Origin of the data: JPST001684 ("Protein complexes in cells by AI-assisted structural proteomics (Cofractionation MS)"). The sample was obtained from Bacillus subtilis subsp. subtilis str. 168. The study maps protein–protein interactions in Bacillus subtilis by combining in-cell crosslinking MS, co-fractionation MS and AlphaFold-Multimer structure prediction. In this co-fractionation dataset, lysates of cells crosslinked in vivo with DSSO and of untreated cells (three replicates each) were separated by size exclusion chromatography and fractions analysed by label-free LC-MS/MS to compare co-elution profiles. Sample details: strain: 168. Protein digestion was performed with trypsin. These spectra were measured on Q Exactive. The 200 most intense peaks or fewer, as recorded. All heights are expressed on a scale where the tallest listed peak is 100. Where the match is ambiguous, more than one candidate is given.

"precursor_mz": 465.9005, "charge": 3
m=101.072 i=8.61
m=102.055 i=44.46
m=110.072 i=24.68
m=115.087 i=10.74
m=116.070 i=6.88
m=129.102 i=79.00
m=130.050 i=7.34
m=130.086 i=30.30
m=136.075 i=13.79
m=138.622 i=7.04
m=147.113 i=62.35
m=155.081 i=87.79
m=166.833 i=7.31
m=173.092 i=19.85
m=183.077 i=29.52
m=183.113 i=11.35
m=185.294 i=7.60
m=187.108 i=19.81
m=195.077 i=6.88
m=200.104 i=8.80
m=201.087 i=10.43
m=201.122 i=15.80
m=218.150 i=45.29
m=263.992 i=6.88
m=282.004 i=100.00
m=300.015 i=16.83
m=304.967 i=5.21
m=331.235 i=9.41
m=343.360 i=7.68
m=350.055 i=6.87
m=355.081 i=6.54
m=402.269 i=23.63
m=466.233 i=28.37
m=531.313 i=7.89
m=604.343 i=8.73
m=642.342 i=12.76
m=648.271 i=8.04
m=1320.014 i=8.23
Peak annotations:
y1-H2O 129.10
y1 147.11
y2 218.15
a1 102.06
y1-NH3 130.09
b2-H2O 183.08
imm(H) 110.07
y4 402.27
a2 173.09
y2-NH3 201.12
y6-NH3 642.34
b2 201.09
y3 331.24
int. AQ 200.10
imm(Q) 101.07
b6-H2O 648.27
y5 531.31
Ranking:
1) EAEQHAAQEALAK, 0.99
Elemental formula: C58H94N18O22
Precursor mass error: +0.5 ppm
Backbone bonds with an ion: 6 of 12
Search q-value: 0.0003
From protein: Ribonuclease 3 (rnc, P51833)
Position in protein: 229-241
Residues the ladder does not order: E1-A2, E3-Q8